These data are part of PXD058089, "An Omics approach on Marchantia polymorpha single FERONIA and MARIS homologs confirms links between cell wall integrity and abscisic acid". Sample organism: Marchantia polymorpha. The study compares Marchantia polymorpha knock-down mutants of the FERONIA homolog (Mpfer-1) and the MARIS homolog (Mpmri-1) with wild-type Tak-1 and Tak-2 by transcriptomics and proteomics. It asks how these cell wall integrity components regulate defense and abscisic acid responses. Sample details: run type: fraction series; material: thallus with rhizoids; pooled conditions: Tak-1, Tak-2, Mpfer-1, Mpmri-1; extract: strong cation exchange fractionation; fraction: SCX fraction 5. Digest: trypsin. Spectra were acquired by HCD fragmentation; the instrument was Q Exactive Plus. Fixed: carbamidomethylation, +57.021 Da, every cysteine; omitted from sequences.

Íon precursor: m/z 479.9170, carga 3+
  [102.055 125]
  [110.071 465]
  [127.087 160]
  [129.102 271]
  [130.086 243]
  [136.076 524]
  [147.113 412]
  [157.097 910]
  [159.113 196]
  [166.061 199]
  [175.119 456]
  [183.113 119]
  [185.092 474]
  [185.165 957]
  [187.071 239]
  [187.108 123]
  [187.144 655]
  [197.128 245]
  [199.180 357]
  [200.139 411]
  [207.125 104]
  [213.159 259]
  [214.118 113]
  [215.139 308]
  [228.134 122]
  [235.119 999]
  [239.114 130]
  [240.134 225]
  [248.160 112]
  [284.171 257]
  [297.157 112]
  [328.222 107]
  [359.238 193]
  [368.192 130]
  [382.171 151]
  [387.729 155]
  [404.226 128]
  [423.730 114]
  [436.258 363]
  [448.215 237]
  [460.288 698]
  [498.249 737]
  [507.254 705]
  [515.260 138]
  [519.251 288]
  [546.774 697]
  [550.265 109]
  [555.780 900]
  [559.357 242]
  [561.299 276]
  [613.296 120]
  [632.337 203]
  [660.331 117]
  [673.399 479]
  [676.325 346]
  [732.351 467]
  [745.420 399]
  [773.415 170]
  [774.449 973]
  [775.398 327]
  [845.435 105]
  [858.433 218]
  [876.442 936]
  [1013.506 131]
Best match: IVDPHTVDISGER (confidence 99%)
Matched intensity: 37% | Backbone bonds with an ion: 9 of 12 | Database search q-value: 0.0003
Fragment annotation: immonium E (102.055); immonium H (110.071); y1 (175.119); a2 (185.165); b2 (213.159); y4 (448.215); y9-H2O²⁺ (498.249); y9²⁺ (507.254); y10-H2O²⁺ (546.774); PHTVD internal (550.265); y10²⁺ (555.780); y5 (561.299); y11²⁺ (613.296); y6 (676.325); y7 (775.398); y8-H2O (858.433); y8 (876.442); y9 (1013.506)